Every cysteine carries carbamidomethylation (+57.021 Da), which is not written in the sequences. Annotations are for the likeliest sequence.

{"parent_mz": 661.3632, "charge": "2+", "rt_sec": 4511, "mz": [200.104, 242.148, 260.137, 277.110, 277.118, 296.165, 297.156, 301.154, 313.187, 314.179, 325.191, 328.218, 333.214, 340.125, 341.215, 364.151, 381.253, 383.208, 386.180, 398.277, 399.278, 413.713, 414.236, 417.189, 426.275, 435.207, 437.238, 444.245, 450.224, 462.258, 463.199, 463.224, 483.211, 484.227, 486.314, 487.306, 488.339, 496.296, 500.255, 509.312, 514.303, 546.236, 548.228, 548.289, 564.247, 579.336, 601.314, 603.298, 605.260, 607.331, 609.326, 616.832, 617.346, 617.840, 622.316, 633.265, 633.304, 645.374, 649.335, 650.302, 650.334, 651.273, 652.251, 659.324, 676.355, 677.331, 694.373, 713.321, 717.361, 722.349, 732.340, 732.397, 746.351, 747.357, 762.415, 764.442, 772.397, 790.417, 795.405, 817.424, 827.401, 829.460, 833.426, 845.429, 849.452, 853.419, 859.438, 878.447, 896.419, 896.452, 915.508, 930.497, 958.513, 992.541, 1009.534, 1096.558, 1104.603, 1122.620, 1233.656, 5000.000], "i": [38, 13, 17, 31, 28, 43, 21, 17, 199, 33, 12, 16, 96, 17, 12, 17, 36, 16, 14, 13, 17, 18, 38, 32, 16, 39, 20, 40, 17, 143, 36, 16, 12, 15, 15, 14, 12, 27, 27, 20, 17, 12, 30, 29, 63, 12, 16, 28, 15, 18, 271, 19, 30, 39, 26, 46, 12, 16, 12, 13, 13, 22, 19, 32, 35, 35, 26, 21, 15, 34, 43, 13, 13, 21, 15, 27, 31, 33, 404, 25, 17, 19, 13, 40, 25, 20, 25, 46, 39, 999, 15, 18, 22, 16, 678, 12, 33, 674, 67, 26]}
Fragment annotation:
m/z 333.214: y3 +SVK
m/z 462.258: y4 +E
m/z 609.326: y5 +F
m/z 795.405: y6 +W
m/z 896.452: y7 +T
m/z 1009.534: y8 +I
m/z 1122.620: y9 +L
m/z 200.104: b2 +AQ
m/z 313.187: b3 +L
m/z 426.275: b4 +I
m/z 444.245: y4-H2O
m/z 878.447: y7-H2O
m/z 1104.603: y9-H2O
m/z 1233.656: y10-NH3
m/z 616.832: y10-H2O++
m/z 296.165: b3-NH3
m/z 509.312: b5-H2O
m/z 398.277: a4
m/z 277.118: FE internal
m/z 364.151: FES internal
m/z 435.207: TWF internal
m/z 463.199: WFE internal
m/z 514.303: LITW internal
m/z 548.289: ITWF internal
m/z 564.247: TWFE internal
What it could be: {"AQLITWFESVK": "very high"}
Modifications: none
Chemical formula: C63H96N14O17
Theoretical neutral mass: 1320.7078 Da
Error: +3.1 ppm
Explained intensity: 71%
Bonds covered: 7 of 10
Neutral mass: 1320.712 Da

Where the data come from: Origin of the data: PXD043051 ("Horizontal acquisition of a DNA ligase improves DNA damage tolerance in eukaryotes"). This one is from Adineta vaga. Experimental condition: material: whole animal soluble protein extract. Digestion protease: trypsin. The instrument used was timsTOF Pro.